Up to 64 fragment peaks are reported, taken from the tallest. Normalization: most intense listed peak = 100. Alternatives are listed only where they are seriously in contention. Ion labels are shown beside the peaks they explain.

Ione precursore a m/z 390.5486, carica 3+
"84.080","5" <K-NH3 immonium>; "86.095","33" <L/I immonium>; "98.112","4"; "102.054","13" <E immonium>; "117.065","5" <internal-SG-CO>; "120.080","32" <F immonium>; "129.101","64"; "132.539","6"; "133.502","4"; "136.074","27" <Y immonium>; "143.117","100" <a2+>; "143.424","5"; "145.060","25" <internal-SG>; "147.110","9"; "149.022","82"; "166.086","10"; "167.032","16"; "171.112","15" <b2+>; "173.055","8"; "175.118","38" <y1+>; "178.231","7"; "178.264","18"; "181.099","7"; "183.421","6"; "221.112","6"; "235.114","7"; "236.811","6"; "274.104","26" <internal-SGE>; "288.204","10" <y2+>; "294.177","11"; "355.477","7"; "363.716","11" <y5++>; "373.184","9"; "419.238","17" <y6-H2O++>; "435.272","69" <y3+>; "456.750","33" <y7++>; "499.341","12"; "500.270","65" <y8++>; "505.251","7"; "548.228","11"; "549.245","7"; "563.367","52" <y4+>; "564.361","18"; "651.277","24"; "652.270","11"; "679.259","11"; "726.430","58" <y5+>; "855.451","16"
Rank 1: GLSGEYKFLR
Est. probability: 0.99
Competing matches: none close
Precursor error: -0.1 ppm; Explained intensity: 61%; Bond coverage: 7 of 9; Precursor neutral mass: 1168.624 Da

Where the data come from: The sample: organism: Saccharomyces cerevisiae. Enzyme used for proteolysis: trypsin. Peptides were fragmented with HCD.